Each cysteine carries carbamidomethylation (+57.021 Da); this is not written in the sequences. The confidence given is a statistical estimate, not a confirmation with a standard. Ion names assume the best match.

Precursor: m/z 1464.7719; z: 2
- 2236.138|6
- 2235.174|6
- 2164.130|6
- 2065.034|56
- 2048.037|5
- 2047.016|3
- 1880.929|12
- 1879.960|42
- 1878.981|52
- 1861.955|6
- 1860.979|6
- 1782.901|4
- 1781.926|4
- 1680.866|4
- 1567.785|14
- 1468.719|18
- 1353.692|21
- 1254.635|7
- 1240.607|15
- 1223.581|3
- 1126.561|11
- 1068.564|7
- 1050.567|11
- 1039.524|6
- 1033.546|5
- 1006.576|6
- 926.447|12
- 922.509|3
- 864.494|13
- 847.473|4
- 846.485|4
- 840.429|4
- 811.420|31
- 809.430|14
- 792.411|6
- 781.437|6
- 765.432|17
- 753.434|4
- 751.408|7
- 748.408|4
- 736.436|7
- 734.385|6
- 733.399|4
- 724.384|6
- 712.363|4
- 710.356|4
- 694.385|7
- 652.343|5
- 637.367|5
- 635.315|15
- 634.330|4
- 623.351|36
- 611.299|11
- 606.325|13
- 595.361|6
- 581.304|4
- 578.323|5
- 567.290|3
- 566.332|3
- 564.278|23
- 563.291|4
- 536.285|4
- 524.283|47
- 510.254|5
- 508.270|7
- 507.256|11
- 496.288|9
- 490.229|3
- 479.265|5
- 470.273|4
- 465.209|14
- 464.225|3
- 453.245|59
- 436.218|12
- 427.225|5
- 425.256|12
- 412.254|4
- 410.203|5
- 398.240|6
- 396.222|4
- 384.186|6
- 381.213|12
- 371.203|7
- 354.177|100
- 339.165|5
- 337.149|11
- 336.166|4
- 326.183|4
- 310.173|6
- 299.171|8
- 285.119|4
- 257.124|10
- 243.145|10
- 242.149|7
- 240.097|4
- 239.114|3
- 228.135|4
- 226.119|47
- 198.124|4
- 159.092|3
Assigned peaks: 310.17 -> y2+ +YK; 381.21 -> y3+ +A; 510.25 -> y4+ +E; 611.30 -> y5+ +T; 724.38 -> y6+ +L; 811.42 -> y7+ +S; 926.45 -> y8+ +D; 1039.52 -> y9+ +L; 1126.56 -> y10+ +S; 1240.61 -> y11+ +N; 1353.69 -> y12+ +I; 1468.72 -> y13+ +D; 1567.79 -> y14+ +V; 1680.87 -> y15+ +L; 1781.93 -> y16+ +T; 1878.98 -> y17+ +P; 2065.03 -> y18+ +W; 2164.13 -> y19+ +V; 2235.17 -> y20+ +A; 242.15 -> b2+ +IQ; 694.39 -> b6+; 765.43 -> b7+ +A; 864.49 -> b8+ +V; 1050.57 -> b9+ +W; 1223.58 -> y11-NH3+; 1860.98 -> y17-H2O+; 1861.96 -> y17-NH3+; 2047.02 -> y18-H2O+; 2048.04 -> y18-NH3+; 748.41 -> b7-NH3+; 846.49 -> b8-H2O+; 847.47 -> b8-NH3+; 1033.55 -> b9-NH3+; 299.17 -> internal QVA; 354.18 -> internal QPQ; 398.24 -> internal QVAV; 453.25 -> internal PQQV; 524.28 -> internal PQQVA; 623.35 -> internal PQQVAV; 159.09 -> Imm-W
Leading candidate: IQPQQVAVWPTLVDINSLDSLTEAYK
Probability: 0.99
Mods: none; Chemical formula: C133H210N32O42; Calculated mass: 2927.5280 Da; Error: +0.4 ppm; Intensity explained: 58%; Bonds covered: 20 of 25

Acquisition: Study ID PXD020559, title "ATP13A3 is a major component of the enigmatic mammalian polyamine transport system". The sample comes from Cricetulus griseus. Sample conditions: strain: CHO cells; material: cells; extract: membrane fraction. Cleaved with trypsin. The mass spectrometer was Q Exactive HF. Peaks come from MaxQuant's processed lists, in which most multiply charged fragments are given as 1+.